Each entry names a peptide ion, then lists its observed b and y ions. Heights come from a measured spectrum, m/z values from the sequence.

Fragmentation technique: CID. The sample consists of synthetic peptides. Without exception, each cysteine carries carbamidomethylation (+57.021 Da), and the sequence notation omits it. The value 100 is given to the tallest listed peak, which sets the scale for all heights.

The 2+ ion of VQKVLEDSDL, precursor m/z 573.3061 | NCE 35
228.13 25 b2
247.13 10 y2
334.16 6 y3
356.23 8 b3
406.73 4 b7²⁺
449.19 20 y4
450.25 5 b8²⁺
455.30 20 b4
459.74 2 y8²⁺
507.76 100 b9²⁺
523.77 8 y9²⁺
568.38 3 b5
578.23 2 y5
691.31 20 y6
697.42 43 b6
790.38 21 y7
812.45 19 b7
899.48 12 b8
918.48 58 y8
1014.51 18 b9
1046.54 4 y9

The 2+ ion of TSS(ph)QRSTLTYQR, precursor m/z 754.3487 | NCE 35
303.18 3 y2
466.24 7 y3
471.21 3 b8²⁺
512.78 13 y8²⁺
567.29 14 y4
576.81 100 y9²⁺
603.26 14 b10²⁺
640.25 8 b5
660.31 66 y10²⁺
680.37 7 y5
703.82 4 y11²⁺
727.28 3 b6
781.42 4 y6
828.32 1 b7
868.45 15 y7
941.41 5 b8
1024.55 4 y8
1042.46 1 b9
1205.52 2 b10
1333.58 3 b11

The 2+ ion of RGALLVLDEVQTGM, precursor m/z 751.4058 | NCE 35
285.17 1 b3
308.13 18 y3
398.25 5 b4
436.19 19 y4
484.28 5 b9²⁺
511.34 20 b5
533.82 13 b10²⁺
535.25 8 y5
597.85 16 b11²⁺
610.40 52 b6
648.37 100 b12²⁺
664.30 7 y6
676.88 30 b13²⁺
723.49 45 b7
779.32 13 y7
838.51 20 b8
892.41 34 y8
967.56 33 b9
991.48 15 y9
1066.63 87 b10
1104.56 5 y10
1194.68 82 b11
1217.64 1 y11
1295.73 3 b12
1352.75 2 b13

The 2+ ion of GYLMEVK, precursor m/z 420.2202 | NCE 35
147.11 2 y1
221.09 35 b2
246.18 5 y2
310.18 5 y5²⁺
334.18 23 b3
375.22 7 y3
391.71 5 y6²⁺
465.22 3 b4
506.26 45 y4
594.26 4 b5
619.35 100 y5
693.33 5 b6

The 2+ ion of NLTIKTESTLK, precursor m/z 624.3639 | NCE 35
260.20 4 y2
361.24 8 y3
448.28 27 y4
510.80 2 y9²⁺
551.31 2 b10²⁺
567.34 100 y10²⁺
570.36 34 b5
577.32 22 y5
671.41 9 b6
678.37 92 y6
800.45 14 b7
887.48 8 b8
919.55 1 y8
988.53 5 b9
1101.61 14 b10

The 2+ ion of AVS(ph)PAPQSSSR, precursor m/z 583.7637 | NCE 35
171.11 1 b2
175.12 2 y1
262.15 3 y2
331.17 23 y6²⁺
338.11 43 b3
349.18 7 y3
366.69 6 y7²⁺
415.21 15 y8²⁺
435.16 2 b4
436.22 13 y4
498.71 53 y9²⁺
506.20 35 b5
548.25 7 y10²⁺
564.27 4 y5
661.33 100 y6
731.31 4 b7
732.36 12 y7
829.42 73 y8
905.38 2 b9
992.41 3 b10
996.41 12 y9

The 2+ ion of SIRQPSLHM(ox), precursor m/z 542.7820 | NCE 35
166.05 6 y1
303.11 18 y2
357.22 8 b3
416.20 4 y3
442.72 8 y7²⁺
460.26 100 b8²⁺
485.28 14 b4
582.34 4 b5
600.28 10 y5
669.37 8 b6
728.34 6 y6
782.45 59 b7
884.44 4 y7
919.51 18 b8

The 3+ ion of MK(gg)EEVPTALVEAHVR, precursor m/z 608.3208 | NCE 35
175.12 4 y1
241.65 5 y4²⁺
252.12 6 b3²⁺
274.19 9 y2
306.17 2 y5²⁺
316.64 2 b4²⁺
355.70 18 y6²⁺
366.17 1 b5²⁺
374.19 21 b2
411.25 26 y3
412.24 19 y7²⁺
414.70 4 b6²⁺
447.76 14 y8²⁺
465.22 11 b7²⁺
482.28 63 y4
498.29 5 y9²⁺
500.74 23 b8²⁺
503.23 20 b3
546.81 89 y10²⁺
557.28 34 b9²⁺
596.35 52 y11²⁺
611.33 5 y5
632.27 7 b4
660.87 24 y12²⁺
671.34 5 b11²⁺
710.39 80 y6
725.39 100 y13²⁺
731.34 56 b5
775.39 14 b13²⁺
823.48 27 y7
824.92 23 b14²⁺
828.39 3 b6
846.46 12 y14²⁺
894.52 10 y8
929.44 21 b7
995.56 5 y9
1000.48 27 b8
1092.62 11 y10
1113.56 14 b9
1212.63 2 b10

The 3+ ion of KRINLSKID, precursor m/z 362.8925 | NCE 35
134.04 12 y1
313.21 12 b5²⁺
345.20 38 y6²⁺
356.73 100 b6²⁺
401.74 38 y7²⁺
420.77 25 b7²⁺
462.26 62 y4
477.32 38 b8²⁺
479.79 25 y8²⁺

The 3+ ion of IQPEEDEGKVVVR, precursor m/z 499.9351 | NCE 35
242.15 47 b2
329.22 2 y6²⁺
393.75 3 y7²⁺
451.26 1 y8²⁺
472.32 1 y4
515.78 2 y9²⁺
580.30 1 y10²⁺
628.83 100 y11²⁺
692.86 2 y12²⁺

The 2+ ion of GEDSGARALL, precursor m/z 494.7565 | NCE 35
187.07 9 b2
245.19 6 y2
302.10 8 b3
316.22 3 y3
372.67 5 b8²⁺
389.13 8 b4
401.72 6 y8²⁺
429.21 100 b9²⁺
446.15 3 b5
472.32 16 y4
517.19 4 b6
543.36 8 y5
600.38 18 y6
673.29 12 b7
687.41 14 y7
744.33 12 b8
802.44 21 y8
857.41 42 b9

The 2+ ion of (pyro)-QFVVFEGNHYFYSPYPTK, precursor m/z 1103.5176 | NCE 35
345.21 41 y3
358.18 26 b3
457.24 42 b4
508.28 8 y4
583.28 2 y9²⁺
604.31 13 b5
605.33 58 y5
651.81 6 y10²⁺
676.31 2 b11²⁺
692.36 66 y6
708.83 2 y11²⁺
733.36 4 b6
737.34 19 y12²⁺
790.38 2 b7
801.86 14 y13²⁺
849.88 1 b14²⁺
855.42 41 y7
875.40 100 y14²⁺
904.42 1 b8
924.93 66 y15²⁺
931.41 1 b15²⁺
974.47 16 y16²⁺
979.94 2 b16²⁺
1002.49 72 y8
1030.46 2 b17²⁺
1041.48 45 b9
1048.00 1 y17²⁺
1165.56 71 y9
1204.54 42 b10
1302.62 51 y10
1351.61 43 b11
1416.66 19 y11
1473.68 84 y12
1514.67 57 b12
1601.71 26 b13
1602.72 65 y13
1698.76 2 b14
1749.79 27 y14
1848.86 2 y15
1861.82 50 b15

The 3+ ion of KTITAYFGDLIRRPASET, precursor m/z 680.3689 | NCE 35
521.80 27 y9²⁺
660.33 12 y6
762.89 23 y13²⁺
768.44 4 b13²⁺
798.41 54 y14²⁺
848.94 73 y15²⁺
905.48 100 y16²⁺
997.50 12 b9
1042.60 4 y9